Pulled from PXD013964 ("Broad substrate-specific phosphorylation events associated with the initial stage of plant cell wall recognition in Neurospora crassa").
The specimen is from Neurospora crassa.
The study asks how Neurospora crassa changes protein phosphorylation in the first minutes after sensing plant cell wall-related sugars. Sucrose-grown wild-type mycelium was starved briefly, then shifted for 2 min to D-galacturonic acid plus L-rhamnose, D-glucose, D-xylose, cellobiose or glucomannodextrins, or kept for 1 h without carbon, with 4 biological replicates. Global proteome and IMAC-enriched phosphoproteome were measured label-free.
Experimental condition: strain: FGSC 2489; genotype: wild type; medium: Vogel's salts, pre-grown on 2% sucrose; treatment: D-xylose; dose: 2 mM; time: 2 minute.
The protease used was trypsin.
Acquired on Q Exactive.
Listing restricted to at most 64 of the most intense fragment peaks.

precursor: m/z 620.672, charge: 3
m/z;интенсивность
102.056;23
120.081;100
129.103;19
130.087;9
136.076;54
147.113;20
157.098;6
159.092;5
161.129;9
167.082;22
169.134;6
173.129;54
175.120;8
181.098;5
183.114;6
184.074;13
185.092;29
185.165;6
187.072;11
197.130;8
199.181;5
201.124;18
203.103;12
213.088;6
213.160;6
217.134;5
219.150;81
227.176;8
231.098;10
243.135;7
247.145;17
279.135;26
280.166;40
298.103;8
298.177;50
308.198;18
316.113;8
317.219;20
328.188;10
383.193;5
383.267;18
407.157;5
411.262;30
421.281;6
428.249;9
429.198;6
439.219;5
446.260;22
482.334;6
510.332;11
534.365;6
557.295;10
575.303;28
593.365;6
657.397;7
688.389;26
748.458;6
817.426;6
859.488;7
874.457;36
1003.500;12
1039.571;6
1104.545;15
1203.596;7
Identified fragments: y1 = 147.113; y3 = 317.219; y4 = 446.260; y5 = 575.303; y6 = 688.389; y7 = 817.426; y8 = 874.457; y9 = 1003.500; y10 = 1104.545; y11 = 1203.596; b2 = 247.145; b6 = 657.397; y1-H2O = 129.103; y1-NH3 = 130.087; y4-H2O = 428.249; y5-H2O = 557.295; a2 = 219.150; PSL-H2O internal = 280.166; EGE-H2O internal = 298.103; PSL internal = 298.177; EGE internal = 316.113; PSLL internal = 411.262; EGEI internal = 429.198; PSLLV internal = 510.332; E immonium = 102.056; F immonium = 120.081
Assignment: FVPSLLVTEGEIEEGLK (confidence 99%)
Formula: C85H138N18O28
Intensity explained: 58%
Bonds covered: 11 of 16
Source protein: Acetylornithine aminotransferase, mitochondrial (arg-8, Q9P3I3)
Organism: Neurospora crassa
Observed mass: 1858.994 Da
Residues the ladder does not order: F1-V2, P3-L6, G15-L16